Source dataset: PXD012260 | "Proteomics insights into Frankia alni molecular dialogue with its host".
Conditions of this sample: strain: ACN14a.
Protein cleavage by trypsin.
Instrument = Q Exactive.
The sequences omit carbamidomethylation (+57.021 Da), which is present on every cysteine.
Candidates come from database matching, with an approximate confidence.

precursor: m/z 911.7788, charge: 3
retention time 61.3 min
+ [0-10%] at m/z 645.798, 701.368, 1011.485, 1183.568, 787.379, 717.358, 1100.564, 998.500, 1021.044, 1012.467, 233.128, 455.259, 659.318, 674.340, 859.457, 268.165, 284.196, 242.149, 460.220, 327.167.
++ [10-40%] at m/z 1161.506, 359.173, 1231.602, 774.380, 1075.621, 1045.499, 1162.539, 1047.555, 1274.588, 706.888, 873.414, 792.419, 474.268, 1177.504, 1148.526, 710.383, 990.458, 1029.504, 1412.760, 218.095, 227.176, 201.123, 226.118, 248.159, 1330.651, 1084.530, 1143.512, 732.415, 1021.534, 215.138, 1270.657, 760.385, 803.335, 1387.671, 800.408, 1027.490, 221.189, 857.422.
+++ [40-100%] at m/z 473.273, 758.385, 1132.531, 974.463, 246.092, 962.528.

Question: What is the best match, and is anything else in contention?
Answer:
1) NMITGAAQM(ox)DGAILVVSATDGPMPQTK, secure

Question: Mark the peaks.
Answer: 215.138 (int IT); 218.095 (a2); 226.118 (int PQ); 227.176 (int IL); 242.149 (int GAI); 246.092 (b2); 248.159 (y2); 327.167 (int PQT); 359.173 (b3); 455.259 (y4-H2O); 460.220 (b4); 473.273 (y4); 659.318 (b7); 701.368 (y6); 758.385 (y7); 787.379 (b8); 873.414 (y8); 974.463 (y9); 1027.490 (y10-H2O); 1029.504 (y20-NH3++); 1045.499 (y10); 1132.531 (y11); 1177.504 (b12); 1231.602 (y12); 1330.651 (y13)

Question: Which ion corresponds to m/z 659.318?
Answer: The ion b7 gives the peak at m/z 659.318; it corresponds to the first 7 residues (NMITGAA), charge 1+.

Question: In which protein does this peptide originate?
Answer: Elongation factor Tu (tuf, Q0RRS3), residues 93 to 119.

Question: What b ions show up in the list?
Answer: b2, b3, b4, b7, b8 and b12.